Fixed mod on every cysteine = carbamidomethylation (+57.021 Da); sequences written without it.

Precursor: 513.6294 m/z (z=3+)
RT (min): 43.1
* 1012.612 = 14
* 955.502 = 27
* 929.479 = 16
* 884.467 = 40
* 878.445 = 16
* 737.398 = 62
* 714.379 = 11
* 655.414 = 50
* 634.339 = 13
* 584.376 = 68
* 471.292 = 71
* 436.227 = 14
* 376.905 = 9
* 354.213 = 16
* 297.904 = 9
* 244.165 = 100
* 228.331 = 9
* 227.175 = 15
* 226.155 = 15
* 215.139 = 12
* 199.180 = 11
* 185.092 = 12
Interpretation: KFFLSGGFAIVQPK 0.90
Monoisotopic mass: 1537.8657 Da | Precursor mass error: +0.4 ppm | Bonds covered: 5 of 13 | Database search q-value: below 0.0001 | Order not shown by the fragments: K1-G7, V11-Q12, P13-K14
Fragment annotation:
y2 244.17
y4 471.29
y5 584.38
y6 655.41
b7 737.40
b8 884.47
b9 955.50
y2-H2O 226.16
y3-H2O 354.21

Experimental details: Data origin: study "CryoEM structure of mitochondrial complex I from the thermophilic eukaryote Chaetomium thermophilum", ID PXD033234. The sample analysed here came from Thermochaetoides thermophila. The protein sample was treated with trypsin for digestion. Fragment spectra were generated by HCD and measured on Orbitrap Fusion Lumos.